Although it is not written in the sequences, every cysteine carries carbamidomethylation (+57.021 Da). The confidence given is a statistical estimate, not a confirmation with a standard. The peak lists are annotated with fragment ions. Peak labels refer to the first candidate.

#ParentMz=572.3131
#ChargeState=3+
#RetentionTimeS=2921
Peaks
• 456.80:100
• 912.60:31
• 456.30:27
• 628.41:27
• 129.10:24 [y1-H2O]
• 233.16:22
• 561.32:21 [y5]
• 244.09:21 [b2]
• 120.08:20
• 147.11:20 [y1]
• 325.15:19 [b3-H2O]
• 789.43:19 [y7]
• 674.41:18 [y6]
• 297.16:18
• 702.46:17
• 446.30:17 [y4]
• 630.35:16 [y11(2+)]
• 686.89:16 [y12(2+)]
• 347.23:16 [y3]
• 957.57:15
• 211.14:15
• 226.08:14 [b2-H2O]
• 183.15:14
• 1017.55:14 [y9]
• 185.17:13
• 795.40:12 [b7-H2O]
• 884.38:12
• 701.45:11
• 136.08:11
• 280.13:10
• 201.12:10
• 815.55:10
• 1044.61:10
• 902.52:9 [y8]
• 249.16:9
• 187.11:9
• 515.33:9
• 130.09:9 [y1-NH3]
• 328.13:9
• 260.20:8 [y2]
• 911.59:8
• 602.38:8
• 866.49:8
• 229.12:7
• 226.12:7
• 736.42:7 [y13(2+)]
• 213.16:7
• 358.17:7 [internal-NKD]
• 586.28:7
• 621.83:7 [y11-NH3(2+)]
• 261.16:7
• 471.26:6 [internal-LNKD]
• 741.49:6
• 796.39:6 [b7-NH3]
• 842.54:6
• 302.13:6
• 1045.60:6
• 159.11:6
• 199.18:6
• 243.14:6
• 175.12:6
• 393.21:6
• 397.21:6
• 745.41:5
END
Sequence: ENVLNKDLDLDVSIK (firm)
Mods: none
Elemental formula: C74H127N19O27
Calculated mass: 1713.9149 Da
Precursor mass error: +1.5 ppm
Bond coverage: 12 of 14
Apparently also in the isolation window: VSDTILQIVR, charge 2, m/z 572.34; its peaks: 175.12 is y1; 187.11 is b2; 302.13 is b3; 515.33 is y4; 628.41 is y5; 842.54 is y7; 957.57 is y8; 1044.61 is y9

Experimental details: Sampled organism(s): Psylliodes chrysocephalus. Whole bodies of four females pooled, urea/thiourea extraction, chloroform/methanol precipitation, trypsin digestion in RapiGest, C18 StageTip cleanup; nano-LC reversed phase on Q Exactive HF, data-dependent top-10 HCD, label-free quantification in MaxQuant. Recorded for this sample: material: whole body, adult females (pool of 4). Proteins were digested with trypsin. Precursor fragmentation: HCD.